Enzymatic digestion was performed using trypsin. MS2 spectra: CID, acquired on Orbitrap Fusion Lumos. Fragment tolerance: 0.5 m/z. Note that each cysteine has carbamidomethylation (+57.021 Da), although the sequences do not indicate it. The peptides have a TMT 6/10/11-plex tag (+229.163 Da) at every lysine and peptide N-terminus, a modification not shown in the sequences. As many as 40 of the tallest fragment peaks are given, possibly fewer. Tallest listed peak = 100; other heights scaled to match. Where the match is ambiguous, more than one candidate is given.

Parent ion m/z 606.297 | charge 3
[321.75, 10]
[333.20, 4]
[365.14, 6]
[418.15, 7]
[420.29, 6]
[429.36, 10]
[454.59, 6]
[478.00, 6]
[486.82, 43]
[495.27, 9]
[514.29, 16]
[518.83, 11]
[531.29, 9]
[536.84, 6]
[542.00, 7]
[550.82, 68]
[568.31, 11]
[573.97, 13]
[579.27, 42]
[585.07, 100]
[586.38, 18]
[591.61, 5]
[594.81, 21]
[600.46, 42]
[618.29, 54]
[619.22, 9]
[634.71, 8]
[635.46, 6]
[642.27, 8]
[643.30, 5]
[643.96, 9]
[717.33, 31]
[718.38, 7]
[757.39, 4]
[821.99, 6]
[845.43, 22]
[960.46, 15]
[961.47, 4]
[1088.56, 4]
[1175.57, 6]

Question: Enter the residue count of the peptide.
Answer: It has 13 residues.

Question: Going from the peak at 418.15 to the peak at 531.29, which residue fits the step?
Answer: The interval measures 113.14 and matches leucine or isoleucine (L/I), residue mass 113.08.

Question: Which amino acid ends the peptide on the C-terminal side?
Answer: Arginine, i.e. R.

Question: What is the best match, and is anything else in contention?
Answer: M(+15.99)HQSQDQVSLNER
Est. probability: 99%

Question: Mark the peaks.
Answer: b7²⁺ = 550.82 | y5 = 618.29 | b6²⁺ = 486.82 | y10-H2O²⁺ = 579.27 | y6 = 717.33 | y7 = 845.43 | b2 = 514.29 | y8 = 960.46 | b5²⁺ = 429.36 | b3²⁺ = 321.75 | y5+i = 619.22 | b9²⁺ = 643.96 | y4 = 531.29 | b9-H2O²⁺ = 634.71 | b3 = 642.27 | y6+i = 718.38 | y3 = 418.15 | y10 = 1175.57 | b4²⁺ = 365.14 | b12²⁺ = 821.99 | y9 = 1088.56 | y8+i = 961.47 | b11²⁺ = 757.39

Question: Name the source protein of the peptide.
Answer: Complement C3 (C3, P01026), residues 1520 to 1532.

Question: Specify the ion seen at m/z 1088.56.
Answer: The signal at m/z 1088.56 corresponds to y9, namely the last 9 residues (QDQVSLNER), charge 1+.